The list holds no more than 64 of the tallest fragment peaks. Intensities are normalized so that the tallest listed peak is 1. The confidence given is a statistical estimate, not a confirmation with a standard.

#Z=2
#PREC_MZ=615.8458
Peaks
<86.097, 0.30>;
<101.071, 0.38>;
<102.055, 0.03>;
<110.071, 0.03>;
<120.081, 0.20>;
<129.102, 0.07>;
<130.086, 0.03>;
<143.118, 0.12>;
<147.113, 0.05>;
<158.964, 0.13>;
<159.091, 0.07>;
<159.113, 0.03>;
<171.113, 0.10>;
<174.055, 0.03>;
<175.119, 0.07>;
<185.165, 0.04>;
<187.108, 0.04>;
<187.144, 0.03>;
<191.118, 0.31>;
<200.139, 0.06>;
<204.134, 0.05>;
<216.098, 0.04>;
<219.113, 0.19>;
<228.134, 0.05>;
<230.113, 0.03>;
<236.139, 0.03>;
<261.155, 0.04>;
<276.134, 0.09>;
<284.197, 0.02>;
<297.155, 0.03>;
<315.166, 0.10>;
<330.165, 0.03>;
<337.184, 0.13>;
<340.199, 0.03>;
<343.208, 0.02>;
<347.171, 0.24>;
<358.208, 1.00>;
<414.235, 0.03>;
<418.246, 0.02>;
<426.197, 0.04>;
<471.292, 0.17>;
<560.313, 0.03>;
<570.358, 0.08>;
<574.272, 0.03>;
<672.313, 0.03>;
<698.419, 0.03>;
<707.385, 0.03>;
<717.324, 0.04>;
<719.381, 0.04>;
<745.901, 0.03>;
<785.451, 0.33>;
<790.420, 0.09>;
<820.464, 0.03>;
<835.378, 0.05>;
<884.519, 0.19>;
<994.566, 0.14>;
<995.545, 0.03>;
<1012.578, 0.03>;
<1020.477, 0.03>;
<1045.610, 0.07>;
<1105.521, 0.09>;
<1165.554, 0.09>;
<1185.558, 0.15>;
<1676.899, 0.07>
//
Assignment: AFQVSQVLPGGK [99%]
Formula: C56H91N15O16
Calculated monoisotopic mass: 1229.6768 Da
Matched intensity: 70%
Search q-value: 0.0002
Source protein: Putative Mg-chelatase subunit (NVIE_008220, A0A060HIB4)
Precursor neutral mass: 1229.677 Da
Order not fixed by the main ion series: A1-F2
Fragment ions: 147.113 y1 +K, 204.134 y2 +G, 261.155 y3 +G, 358.208 y4 +P, 471.292 y5 +L, 570.358 y6 +V, 698.419 y7 +Q, 785.451 y8 +S, 884.519 y9 +V, 1012.578 y10 +Q, 219.113 b2 +AF, 347.171 b3 +Q, 129.102 y1-H2O, 130.086 y1-NH3, 187.108 y2-NH3, 340.199 y4-H2O, 994.566 y10-H2O, 995.545 y10-NH3, 191.118 a2, 200.139 internal-QV-CO, 216.098 internal-SQ, 228.134 internal-QV, 276.134 internal-FQ, 297.155 internal-QVS-H2O, 315.166 internal-QVS, 414.235 internal-VSQV, 86.097 imm(L/I), 101.071 imm(Q), 120.081 imm(F)

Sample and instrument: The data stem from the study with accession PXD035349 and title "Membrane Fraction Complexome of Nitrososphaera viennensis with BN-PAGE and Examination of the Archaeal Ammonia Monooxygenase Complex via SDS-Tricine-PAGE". The biological source of the sample is Nitrososphaera viennensis EN76. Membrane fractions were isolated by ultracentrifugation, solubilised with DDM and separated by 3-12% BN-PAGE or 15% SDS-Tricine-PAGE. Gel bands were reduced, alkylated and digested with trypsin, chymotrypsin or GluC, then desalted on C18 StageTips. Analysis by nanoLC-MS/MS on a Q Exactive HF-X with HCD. Sample details: strain: EN76; material: membrane fraction; medium: freshwater medium with ammonium chloride and pyruvate; setting: continuous bioreactor culture; extract: n-dodecyl-beta-D-maltoside solubilised membrane proteins, gel bands. Proteolysis: trypsin. Peaks come from MaxQuant's processed lists, in which most multiply charged fragments are given as 1+.